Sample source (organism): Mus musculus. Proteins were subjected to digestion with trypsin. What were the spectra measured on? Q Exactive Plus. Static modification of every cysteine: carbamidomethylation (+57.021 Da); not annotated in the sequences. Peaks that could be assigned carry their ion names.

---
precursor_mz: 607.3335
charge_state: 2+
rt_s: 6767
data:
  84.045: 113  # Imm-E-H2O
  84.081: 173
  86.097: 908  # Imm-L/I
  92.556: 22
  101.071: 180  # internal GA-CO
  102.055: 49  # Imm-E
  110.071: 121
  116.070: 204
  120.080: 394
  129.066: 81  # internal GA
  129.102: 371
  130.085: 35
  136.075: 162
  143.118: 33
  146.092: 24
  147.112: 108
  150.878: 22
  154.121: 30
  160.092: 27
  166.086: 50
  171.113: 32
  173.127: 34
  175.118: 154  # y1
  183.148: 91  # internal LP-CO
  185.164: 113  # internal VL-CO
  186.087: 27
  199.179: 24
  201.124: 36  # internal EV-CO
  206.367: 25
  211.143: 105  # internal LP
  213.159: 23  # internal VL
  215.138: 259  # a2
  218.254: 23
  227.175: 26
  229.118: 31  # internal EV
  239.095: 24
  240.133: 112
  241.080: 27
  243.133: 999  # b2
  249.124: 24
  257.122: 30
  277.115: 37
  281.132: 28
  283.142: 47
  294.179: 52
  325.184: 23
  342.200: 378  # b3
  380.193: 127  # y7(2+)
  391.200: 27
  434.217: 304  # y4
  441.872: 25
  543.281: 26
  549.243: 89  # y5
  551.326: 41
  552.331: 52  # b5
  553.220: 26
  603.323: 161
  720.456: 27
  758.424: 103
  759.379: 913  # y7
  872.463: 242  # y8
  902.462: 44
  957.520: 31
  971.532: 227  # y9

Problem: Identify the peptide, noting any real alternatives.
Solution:
1. IEVLPIDMGAR [almost certain]

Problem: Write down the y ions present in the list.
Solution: y1, y4, y5, y7, y8 and y9.

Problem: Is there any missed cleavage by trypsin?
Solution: None.

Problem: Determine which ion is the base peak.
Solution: m/z: 243.133 | Ion: b2 | Description: the first 2 residues (IE), charge 1+